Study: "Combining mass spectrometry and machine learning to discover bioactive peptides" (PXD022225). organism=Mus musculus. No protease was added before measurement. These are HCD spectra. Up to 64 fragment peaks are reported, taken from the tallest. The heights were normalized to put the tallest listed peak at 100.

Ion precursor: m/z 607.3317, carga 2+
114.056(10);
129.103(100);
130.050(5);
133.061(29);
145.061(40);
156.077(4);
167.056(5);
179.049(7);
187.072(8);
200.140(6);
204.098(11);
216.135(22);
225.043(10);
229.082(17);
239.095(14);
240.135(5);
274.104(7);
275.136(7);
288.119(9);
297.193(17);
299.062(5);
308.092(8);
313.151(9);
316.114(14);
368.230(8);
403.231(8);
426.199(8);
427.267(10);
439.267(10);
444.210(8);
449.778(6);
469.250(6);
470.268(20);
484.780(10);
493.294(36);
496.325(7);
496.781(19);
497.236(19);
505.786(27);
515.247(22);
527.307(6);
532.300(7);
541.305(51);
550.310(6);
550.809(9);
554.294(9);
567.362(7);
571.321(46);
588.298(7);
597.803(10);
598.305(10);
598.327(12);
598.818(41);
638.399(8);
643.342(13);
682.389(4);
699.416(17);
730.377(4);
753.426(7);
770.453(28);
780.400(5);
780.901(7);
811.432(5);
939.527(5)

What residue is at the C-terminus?
Asparagine, i.e. N.

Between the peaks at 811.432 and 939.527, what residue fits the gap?
They sit 128.095 apart, and that matches lysine (K) (residue mass 128.095).

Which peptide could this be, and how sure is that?
1) [+42.0106]-ADSKAKPAKAAN, probability 0.99

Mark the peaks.
541.305 (b11^2) | 571.321 (y6) | 598.818 (precursor-NH3^2) | 493.294 (y10^2) | 133.061 (y1) | 770.453 (y8) | 505.786 (b10^2) | 216.135 (int. SK) | 515.247 (b5) | 470.268 (b9^2) | 496.781 (b10-H2O^2) | 497.236 (b5-H2O) | 229.082 (b2) | 297.193 (int. AKP) | 699.416 (y7) | 316.114 (b3) | 643.342 (b6) | 598.327 (precursor-H2O^2) | 204.098 (y2) | 484.780 (y10-NH3^2) | 114.056 (b1) | 439.267 (int. PAKAA) | 550.809 (y11^2) | 288.119 (a3) | 554.294 (y6-NH3) | 426.199 (b4-H2O) | 368.230 (int. AKPA) | 187.072 (y2-NH3) | 444.210 (b4) | 403.231 (y4) | 532.300 (b11-H2O^2) | 275.136 (y3) | 753.426 (y8-NH3) | 200.140 (int. KA) | 449.778 (y9^2) | 939.527 (b9) | 811.432 (b8) | 682.389 (y7-NH3)

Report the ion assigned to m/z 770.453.
The ion at m/z 770.453 is y8, corresponding to the last 8 residues (AKPAKAAN), charge 1+.

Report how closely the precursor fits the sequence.
Error in ppm: +2.1 (calculated m/z 607.3304).

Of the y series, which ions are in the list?
y1, y2, y3, y4, y6, y7, y8, y9, y10 and y11.